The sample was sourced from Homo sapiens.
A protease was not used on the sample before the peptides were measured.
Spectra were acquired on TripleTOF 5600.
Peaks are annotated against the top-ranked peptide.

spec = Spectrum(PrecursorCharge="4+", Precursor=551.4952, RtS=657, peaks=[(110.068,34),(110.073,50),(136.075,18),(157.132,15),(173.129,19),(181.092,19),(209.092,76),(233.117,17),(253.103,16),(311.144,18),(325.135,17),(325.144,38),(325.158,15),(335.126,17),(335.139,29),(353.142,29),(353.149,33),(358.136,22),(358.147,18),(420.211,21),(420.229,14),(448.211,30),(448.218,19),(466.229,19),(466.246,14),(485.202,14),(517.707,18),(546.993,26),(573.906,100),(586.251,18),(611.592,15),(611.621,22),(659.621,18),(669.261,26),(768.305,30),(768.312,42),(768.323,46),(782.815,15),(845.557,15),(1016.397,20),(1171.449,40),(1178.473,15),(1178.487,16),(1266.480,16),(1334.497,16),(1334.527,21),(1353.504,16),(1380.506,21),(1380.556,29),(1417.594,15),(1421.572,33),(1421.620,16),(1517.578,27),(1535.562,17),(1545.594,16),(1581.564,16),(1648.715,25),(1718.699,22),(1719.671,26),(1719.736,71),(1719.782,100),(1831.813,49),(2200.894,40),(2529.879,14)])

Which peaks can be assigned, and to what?
358.14 (y3 +SDH), 517.71 (y9²⁺), 1171.45 (y10 +H), 586.25 (y10²⁺), 1334.53 (y11 +Y), 1421.57 (y12 +S), 1535.56 (y13 +N), 768.31 (y13²⁺), 1648.72 (y14 +L), 1719.74 (y15 +A), 573.91 (y15³⁺), 611.59 (y16³⁺ +I), 659.62 (y18³⁺ +GS), 253.10 (y2-H2O), 1016.40 (y9-H2O), 1517.58 (y13-H2O), 209.09 (b2-H2O), 353.15 (b4-H2O), 466.23 (b5-H2O), 546.99 (precursor-H2O⁴⁺), 110.07 (Imm-H), 136.08 (Imm-Y)

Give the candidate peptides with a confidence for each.
1. EPGSIALNSYHSRNCSESDH | almost certain

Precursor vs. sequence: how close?
Calculated m/z: 551.4922; error: +5.5 ppm.

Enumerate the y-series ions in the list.
y3, y9, y10, y11, y12, y13, y14, y15, y16 and y18.